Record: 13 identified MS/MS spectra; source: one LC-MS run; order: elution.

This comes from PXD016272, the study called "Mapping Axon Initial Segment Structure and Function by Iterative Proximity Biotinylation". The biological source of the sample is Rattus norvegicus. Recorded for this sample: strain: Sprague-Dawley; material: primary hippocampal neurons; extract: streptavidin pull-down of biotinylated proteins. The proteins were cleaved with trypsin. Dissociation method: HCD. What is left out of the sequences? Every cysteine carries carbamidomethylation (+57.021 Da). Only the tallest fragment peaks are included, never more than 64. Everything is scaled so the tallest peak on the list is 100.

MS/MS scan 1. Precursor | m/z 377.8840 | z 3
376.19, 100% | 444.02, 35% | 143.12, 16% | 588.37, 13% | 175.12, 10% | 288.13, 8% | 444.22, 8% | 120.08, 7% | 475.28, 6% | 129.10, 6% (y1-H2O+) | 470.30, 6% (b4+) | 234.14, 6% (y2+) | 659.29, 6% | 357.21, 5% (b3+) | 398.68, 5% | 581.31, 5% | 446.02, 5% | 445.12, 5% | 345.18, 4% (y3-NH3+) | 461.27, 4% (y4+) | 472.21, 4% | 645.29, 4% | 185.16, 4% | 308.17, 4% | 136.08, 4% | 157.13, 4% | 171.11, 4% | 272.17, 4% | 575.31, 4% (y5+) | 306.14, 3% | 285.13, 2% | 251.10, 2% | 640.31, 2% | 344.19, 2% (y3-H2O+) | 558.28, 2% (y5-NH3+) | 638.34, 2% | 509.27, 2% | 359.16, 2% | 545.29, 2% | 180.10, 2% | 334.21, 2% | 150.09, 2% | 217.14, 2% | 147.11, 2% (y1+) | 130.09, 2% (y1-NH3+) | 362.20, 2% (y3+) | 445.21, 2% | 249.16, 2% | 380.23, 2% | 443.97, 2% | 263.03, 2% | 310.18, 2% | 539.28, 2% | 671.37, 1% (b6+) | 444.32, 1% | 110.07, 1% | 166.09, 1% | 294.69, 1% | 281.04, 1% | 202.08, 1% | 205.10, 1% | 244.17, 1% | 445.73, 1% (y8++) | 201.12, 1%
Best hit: KLDLSNVQSK (90%)
Chemical formula: C48H86N14O17
Bond coverage: 8 of 9
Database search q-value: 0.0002
Order not fixed by the main ion series: K1-L2

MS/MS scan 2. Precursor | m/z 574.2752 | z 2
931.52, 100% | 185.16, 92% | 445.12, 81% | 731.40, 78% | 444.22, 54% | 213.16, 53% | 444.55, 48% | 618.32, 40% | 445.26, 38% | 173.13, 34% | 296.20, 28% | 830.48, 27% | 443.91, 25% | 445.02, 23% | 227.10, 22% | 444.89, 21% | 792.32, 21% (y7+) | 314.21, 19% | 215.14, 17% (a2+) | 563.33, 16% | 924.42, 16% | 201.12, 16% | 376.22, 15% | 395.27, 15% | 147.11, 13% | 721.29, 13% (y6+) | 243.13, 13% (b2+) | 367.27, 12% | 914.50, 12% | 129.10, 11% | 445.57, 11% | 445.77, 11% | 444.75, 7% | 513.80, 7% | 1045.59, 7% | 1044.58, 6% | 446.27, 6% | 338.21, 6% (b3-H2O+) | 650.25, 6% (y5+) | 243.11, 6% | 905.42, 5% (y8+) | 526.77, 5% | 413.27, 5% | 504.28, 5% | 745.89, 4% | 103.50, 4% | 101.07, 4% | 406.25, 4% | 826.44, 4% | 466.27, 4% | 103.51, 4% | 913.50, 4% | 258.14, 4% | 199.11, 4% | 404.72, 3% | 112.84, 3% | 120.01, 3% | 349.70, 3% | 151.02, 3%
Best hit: ELLAACEDAR (90%)
Chemical formula: C46H78N14O18S
Bond coverage: 4 of 9
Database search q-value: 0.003
Order not fixed by the main ion series: E1-L2, C6-R10

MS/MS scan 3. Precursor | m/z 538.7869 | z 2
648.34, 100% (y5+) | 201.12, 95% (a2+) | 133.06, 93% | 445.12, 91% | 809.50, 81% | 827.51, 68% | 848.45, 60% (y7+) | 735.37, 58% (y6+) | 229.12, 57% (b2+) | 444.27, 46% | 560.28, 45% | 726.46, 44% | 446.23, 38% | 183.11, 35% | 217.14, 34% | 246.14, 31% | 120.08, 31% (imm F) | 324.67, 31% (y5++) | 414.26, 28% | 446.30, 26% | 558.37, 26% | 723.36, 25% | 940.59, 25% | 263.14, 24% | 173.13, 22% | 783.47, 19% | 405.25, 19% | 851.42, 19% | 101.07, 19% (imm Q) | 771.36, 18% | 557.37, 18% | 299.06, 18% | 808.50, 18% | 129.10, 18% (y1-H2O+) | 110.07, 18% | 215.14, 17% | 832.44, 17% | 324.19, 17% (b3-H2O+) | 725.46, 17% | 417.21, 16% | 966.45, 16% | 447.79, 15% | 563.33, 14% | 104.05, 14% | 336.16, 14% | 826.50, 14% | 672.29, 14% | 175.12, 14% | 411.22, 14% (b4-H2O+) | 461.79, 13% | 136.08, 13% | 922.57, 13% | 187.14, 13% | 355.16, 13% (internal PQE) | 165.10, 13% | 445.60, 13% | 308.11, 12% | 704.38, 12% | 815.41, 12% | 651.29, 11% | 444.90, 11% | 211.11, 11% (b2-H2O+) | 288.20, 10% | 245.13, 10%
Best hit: EVLSPQEFK (90%)
Chemical formula: C49H77N11O16
Bond coverage: 3 of 8
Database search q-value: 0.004
Order not fixed by the main ion series: E1-V2, P5-K9

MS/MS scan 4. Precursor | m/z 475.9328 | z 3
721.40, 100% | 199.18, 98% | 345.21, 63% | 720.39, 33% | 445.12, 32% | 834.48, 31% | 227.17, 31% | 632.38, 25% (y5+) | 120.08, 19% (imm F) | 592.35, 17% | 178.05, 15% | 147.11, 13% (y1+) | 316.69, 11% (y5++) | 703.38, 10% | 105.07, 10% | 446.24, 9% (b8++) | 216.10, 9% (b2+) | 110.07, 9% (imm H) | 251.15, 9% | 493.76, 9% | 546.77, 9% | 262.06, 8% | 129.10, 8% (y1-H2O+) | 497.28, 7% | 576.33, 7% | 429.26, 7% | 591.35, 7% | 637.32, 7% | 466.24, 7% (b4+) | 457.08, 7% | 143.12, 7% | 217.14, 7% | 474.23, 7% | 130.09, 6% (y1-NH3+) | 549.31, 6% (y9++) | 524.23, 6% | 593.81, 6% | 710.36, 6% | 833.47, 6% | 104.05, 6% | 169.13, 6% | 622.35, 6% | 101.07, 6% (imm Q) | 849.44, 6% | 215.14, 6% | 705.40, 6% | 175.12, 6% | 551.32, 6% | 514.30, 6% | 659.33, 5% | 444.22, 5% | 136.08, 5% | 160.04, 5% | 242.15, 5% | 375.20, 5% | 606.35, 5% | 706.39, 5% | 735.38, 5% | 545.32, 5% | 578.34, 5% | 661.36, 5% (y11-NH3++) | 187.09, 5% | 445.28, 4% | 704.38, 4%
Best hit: SQIHISQPQFLK (90%)
Chemical formula: C65H104N18O18
Bond coverage: 6 of 11
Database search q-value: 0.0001
Order not fixed by the main ion series: S1-Q2, I5-Q7, Q9-L11

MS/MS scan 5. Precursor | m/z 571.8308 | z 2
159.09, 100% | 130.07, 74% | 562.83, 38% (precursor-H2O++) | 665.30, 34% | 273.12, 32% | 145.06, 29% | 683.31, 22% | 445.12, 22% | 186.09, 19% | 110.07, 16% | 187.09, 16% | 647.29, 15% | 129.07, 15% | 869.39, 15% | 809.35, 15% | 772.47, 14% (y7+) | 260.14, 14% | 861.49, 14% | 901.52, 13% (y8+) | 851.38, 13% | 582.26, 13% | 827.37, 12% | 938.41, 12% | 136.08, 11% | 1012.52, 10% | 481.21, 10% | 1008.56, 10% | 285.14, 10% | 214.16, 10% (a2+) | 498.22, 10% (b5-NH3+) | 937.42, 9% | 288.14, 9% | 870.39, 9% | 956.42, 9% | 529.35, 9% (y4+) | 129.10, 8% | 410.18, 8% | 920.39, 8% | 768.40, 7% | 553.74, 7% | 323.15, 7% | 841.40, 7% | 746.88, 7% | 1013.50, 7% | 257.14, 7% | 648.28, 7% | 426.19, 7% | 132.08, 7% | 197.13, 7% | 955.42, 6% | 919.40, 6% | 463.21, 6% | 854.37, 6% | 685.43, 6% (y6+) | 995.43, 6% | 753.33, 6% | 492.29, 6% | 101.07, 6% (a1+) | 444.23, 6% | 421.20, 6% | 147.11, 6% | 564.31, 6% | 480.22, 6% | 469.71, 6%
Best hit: QLESGVLQIR (90%)
Chemical formula: C49H87N15O16
Bond coverage: 4 of 9
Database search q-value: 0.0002
Order not fixed by the main ion series: Q1-L2, G5-V6, L7-R10

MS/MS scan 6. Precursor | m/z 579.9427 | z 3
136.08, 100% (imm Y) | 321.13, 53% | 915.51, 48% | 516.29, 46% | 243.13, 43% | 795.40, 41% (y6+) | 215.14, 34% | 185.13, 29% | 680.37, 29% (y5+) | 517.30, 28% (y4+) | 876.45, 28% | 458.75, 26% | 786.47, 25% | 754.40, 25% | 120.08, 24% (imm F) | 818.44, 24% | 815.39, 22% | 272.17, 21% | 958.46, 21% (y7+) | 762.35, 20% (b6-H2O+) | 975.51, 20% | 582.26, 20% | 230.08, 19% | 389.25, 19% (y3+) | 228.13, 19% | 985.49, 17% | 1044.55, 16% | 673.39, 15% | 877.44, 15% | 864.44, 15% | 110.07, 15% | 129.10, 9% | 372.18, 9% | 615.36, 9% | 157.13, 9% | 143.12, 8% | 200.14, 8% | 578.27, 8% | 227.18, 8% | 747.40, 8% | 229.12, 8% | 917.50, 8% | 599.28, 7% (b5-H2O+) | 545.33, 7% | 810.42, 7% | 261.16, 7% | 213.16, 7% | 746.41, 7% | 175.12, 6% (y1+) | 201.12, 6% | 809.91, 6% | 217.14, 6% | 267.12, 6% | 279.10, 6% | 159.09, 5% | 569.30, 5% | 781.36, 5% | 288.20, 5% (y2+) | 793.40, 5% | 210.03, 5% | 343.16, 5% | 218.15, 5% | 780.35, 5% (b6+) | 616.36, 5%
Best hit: EKDPFYYDYQTLR (99%)
Chemical formula: C81H112N18O25
Bond coverage: 7 of 12
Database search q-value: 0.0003
Order not fixed by the main ion series: E1-Y6

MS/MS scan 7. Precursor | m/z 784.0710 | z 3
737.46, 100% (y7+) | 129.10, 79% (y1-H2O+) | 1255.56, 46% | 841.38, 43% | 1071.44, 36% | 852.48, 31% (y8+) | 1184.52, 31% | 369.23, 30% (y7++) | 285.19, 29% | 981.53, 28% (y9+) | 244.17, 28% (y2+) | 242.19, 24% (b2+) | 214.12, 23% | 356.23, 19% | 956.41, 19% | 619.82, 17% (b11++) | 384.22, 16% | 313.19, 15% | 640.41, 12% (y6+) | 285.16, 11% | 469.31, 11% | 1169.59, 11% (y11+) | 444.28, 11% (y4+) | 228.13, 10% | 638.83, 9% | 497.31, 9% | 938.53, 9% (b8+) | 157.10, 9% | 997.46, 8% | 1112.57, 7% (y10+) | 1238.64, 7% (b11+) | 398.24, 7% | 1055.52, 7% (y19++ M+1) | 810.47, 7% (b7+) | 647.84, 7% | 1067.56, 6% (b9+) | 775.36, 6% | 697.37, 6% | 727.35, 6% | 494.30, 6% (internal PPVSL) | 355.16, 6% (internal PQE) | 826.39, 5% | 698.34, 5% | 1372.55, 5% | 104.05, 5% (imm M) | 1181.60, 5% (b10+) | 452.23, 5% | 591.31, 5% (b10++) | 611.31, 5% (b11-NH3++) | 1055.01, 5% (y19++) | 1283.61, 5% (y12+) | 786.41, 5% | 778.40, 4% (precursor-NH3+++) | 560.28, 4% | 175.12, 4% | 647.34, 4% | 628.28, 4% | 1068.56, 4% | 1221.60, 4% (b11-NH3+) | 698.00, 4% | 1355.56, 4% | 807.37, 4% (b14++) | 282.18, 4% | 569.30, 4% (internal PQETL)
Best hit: LKPQETLQENGMEDPPVSLPK (99%)
Chemical formula: C102H168N26O35S
Bond coverage: 12 of 20
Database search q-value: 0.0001
Order not fixed by the main ion series: L1-K2, P3-L7, P16-V17, S18-L19, P20-K21
Probable co-eluting peptide: GVGVALDDPYENYR, 2+, precursor 784.37. Ions: b2+ 157.10, y1+ 175.12, b3+ 214.12, b4+ 313.19, b5+ 384.22, y3+ 452.23, b6+ 497.31, y6+ 841.38, y7+ 956.41, y8+ 1071.44, y9+ 1184.52, y10+ 1255.56

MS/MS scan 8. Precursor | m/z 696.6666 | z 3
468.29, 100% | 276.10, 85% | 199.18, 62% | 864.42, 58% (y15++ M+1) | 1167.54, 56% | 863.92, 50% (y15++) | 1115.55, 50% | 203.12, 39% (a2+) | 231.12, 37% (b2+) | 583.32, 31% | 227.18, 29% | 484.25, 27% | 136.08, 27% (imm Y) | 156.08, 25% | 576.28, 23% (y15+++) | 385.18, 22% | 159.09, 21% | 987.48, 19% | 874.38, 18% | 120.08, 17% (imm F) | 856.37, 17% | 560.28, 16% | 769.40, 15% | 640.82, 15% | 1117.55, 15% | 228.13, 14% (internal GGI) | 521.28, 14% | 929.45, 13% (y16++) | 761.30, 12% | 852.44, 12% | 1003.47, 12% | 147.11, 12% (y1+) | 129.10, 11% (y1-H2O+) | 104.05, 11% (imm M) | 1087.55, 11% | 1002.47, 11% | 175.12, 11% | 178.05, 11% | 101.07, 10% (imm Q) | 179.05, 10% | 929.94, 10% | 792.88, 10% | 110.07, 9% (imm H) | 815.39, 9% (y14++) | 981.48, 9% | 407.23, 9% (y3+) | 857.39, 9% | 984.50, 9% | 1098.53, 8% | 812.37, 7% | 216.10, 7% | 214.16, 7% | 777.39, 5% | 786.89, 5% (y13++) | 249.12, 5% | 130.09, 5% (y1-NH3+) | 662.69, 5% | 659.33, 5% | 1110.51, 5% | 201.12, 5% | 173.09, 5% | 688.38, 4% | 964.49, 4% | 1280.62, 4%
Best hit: MVMPGGIDVHTHFQMPYK (90%)
Chemical formula: C94H142N24O24S3
Bond coverage: 6 of 17
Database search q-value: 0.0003
Order not fixed by the main ion series: M1-V2, G6-M15, P16-Y17

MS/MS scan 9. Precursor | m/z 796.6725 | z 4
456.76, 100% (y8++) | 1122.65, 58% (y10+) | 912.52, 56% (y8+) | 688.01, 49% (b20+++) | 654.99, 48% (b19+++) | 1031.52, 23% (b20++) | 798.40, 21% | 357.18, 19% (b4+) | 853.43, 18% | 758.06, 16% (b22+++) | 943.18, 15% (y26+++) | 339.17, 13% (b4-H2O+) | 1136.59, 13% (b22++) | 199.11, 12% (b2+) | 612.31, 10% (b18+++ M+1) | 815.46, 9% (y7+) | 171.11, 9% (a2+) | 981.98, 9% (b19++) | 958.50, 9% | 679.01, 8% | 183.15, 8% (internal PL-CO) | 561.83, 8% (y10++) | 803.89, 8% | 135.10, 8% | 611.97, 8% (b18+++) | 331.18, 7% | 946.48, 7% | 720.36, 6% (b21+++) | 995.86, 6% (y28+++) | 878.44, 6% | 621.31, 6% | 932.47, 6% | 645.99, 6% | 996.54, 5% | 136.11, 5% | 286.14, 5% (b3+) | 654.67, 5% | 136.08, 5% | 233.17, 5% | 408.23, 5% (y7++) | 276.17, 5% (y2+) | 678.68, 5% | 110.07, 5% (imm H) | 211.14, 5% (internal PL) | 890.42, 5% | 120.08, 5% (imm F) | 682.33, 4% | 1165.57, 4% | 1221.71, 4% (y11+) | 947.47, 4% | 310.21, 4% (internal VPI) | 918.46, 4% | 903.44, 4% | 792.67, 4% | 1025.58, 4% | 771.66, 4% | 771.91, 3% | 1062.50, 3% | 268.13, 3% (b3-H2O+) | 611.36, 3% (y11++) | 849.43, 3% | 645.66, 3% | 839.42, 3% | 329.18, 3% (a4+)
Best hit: TPSAPQSAESTGPKPLFHEVPIPPVITETR (90%)
Chemical formula: C143H227N37O45
Bond coverage: 10 of 29
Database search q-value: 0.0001
Order not fixed by the main ion series: T1-P2, P5-H18, P24-E28, T29-R30

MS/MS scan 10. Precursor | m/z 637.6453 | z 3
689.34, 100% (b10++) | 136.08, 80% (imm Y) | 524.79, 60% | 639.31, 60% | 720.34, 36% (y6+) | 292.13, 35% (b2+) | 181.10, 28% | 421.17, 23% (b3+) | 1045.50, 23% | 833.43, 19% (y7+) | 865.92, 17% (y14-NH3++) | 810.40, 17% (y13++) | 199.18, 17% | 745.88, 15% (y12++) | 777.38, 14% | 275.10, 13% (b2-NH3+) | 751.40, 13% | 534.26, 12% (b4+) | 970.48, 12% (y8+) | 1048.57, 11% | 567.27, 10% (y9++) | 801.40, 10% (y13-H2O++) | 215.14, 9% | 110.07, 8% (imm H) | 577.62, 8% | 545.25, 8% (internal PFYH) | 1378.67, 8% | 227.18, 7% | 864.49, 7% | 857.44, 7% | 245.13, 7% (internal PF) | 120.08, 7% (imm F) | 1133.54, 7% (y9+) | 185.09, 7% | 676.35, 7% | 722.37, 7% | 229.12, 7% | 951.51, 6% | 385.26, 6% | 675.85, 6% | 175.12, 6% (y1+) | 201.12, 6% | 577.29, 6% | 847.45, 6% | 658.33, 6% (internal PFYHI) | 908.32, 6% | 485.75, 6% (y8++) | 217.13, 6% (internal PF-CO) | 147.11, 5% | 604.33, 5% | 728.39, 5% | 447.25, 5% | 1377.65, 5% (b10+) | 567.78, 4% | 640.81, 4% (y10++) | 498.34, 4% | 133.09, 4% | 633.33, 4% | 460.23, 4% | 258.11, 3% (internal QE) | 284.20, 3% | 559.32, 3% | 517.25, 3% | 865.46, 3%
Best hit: YQEIPFYHIWSGSQR (99%)
Chemical formula: C90H123N23O24
Bond coverage: 10 of 14
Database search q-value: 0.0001
Order not fixed by the main ion series: Y1-Q2, S11-Q14

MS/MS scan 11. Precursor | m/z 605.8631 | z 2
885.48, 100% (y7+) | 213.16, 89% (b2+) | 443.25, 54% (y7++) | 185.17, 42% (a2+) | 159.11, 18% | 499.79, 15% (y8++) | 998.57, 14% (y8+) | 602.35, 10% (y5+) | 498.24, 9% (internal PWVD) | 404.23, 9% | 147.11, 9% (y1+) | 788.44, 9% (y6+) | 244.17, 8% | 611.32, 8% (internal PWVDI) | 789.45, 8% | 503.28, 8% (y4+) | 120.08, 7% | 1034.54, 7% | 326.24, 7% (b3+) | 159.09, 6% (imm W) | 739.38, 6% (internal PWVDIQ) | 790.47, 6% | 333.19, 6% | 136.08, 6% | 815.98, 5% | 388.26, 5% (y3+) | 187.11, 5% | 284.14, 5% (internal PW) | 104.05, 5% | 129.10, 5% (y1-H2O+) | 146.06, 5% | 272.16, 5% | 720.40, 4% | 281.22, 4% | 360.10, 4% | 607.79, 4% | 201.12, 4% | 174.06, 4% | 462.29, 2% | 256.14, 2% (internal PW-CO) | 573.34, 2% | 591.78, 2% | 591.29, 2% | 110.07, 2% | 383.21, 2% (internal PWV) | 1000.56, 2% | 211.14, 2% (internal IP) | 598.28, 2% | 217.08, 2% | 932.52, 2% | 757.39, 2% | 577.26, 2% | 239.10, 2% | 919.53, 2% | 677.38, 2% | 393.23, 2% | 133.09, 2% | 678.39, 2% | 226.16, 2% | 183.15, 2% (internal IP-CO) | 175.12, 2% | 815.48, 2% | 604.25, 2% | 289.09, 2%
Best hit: LVIPWVDIQK (99%)
Chemical formula: C59H95N13O14
Bond coverage: 7 of 9
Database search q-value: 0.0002
Order not fixed by the main ion series: L1-V2, I8-Q9

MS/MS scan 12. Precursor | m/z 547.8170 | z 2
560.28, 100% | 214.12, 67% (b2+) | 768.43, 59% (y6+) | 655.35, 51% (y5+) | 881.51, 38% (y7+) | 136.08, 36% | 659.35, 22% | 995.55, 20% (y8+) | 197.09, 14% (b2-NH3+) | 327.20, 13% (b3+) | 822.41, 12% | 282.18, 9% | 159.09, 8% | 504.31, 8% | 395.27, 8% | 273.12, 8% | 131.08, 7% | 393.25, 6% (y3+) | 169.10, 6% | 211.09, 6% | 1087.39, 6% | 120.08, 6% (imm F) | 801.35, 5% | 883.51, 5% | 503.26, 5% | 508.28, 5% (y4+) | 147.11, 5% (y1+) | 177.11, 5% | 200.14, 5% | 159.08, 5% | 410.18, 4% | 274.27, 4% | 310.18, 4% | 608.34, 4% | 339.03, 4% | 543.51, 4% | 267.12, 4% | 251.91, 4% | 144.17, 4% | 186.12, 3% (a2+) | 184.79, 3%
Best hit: VNILFDFVK (99%)
Chemical formula: C54H83N11O13
Bond coverage: 7 of 8
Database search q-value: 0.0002
Order not fixed by the main ion series: F7-V8

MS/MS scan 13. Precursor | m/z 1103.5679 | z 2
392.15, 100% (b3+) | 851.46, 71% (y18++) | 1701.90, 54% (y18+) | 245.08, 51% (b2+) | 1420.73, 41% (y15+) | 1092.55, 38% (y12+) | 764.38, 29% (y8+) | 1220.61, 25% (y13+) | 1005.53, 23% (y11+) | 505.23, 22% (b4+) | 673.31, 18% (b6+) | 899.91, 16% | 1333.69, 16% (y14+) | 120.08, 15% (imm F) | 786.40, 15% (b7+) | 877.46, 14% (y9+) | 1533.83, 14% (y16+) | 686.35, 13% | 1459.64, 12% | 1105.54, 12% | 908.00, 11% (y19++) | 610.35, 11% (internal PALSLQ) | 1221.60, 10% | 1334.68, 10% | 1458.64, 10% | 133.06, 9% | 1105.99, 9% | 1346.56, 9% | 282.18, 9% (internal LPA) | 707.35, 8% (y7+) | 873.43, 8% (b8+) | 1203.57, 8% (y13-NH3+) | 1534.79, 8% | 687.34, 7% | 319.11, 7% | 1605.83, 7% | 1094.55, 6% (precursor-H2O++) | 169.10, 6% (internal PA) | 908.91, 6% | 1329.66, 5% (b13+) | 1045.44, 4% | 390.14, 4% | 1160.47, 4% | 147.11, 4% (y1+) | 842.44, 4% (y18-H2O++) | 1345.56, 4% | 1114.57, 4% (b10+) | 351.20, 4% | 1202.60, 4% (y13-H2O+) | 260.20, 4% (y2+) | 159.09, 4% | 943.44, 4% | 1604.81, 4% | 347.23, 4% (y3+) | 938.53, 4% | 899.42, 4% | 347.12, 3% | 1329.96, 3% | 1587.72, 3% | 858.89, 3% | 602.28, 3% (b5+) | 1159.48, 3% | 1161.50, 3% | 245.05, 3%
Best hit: DEFLPALSLQSGALGGSSESLK (99%)
Chemical formula: C96H156N24O35
Bond coverage: 16 of 21
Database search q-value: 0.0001
Order not fixed by the main ion series: D1-E2, G12-A13, G16-E19